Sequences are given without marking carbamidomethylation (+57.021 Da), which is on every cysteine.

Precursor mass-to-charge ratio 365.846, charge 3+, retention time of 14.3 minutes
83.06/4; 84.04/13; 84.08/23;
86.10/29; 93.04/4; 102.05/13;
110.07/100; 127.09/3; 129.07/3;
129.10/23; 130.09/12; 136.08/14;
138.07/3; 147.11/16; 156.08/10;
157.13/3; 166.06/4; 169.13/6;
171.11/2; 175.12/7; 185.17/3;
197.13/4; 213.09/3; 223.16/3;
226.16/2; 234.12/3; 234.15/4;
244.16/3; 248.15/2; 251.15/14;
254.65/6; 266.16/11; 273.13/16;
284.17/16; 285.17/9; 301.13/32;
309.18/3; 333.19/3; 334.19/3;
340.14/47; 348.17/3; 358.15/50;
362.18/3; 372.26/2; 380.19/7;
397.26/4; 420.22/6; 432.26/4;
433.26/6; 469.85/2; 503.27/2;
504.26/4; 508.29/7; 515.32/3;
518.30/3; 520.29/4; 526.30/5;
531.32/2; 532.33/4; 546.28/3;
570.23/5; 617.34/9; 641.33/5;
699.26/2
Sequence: HYGPDELHK (99%)
Calculated monoisotopic mass: 1094.5145 Da | Cleavages seen: 7 of 8 | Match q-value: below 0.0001 | Measured neutral mass: 1094.516 Da
Interpreted peaks: imm(E-H2O) (84.04), imm(K-NH3) (84.08), imm(L/I) (86.10), imm(E) (102.05), imm(H) (110.07), y1-H2O (129.10), y1-NH3 (130.09), imm(Y) (136.08), y1 (147.11), int(PD) (213.09), int(LH-CO) (223.16), int(LH) (251.15), y4-H2O++ (254.65), y2-H2O (266.16), a2 (273.13), y2 (284.17), b2 (301.13), b3-H2O (340.14), b3 (358.15), int(ELH-H2O) (362.18), int(ELH) (380.19), y3 (397.26), y4-H2O (508.29), y4 (526.30), b5 (570.23), y5 (641.33)

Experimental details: The material is from Toxoplasma gondii ME49. Experimental condition: strain: ME49; extract: in-gel tryptic digest. Digested with trypsin. These spectra were measured on Orbitrap Eclipse.